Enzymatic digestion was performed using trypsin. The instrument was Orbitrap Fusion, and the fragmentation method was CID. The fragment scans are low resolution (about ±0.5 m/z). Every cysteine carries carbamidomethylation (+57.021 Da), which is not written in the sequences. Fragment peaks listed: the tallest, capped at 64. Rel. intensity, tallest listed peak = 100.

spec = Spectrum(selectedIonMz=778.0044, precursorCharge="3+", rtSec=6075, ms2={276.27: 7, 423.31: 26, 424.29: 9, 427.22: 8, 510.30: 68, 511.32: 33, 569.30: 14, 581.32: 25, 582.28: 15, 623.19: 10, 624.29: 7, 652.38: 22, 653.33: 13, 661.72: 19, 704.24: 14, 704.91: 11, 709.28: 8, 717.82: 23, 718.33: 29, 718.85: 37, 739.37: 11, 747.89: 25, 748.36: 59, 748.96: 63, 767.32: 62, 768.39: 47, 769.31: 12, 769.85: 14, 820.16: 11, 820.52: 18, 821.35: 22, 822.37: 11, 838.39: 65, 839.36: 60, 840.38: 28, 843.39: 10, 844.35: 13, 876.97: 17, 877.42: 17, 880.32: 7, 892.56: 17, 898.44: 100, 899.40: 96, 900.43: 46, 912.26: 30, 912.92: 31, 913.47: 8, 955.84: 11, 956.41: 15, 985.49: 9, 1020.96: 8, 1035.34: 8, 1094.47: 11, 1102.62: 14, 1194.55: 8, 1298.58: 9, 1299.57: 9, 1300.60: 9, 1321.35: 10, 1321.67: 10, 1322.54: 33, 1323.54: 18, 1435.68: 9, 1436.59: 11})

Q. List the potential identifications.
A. FTVDCSQPVDDGIMDAASFEK (firm)

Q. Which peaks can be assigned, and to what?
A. 276.27 -> y2, 423.31 -> y3, 424.29 -> y3 iso1, 510.30 -> y4, 581.32 -> y5, 623.19 -> b5, 652.38 -> y6, 717.82 -> b13++, 747.89 -> y14++, 767.32 -> y7, 821.35 -> b7-NH3, 822.37 -> b7-NH3 iso1, 838.39 -> b7, 880.32 -> y8-H2O, 898.44 -> y8, 912.26 -> b17++, 1298.58 -> y12, 1321.67 -> b12

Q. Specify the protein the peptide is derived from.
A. Large ribosomal subunit protein eL22 (AB1Y20_017734, A0AB34JNE2), residues 19 to 39.

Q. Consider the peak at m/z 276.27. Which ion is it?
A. You are looking at y2 at m/z 276.27, which corresponds to the last 2 residues (EK), charge 1+.

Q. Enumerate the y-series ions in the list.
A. y2, y3, y4, y5, y6, y7, y8, y12 and y14.

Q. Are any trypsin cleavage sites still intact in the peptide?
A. Zero.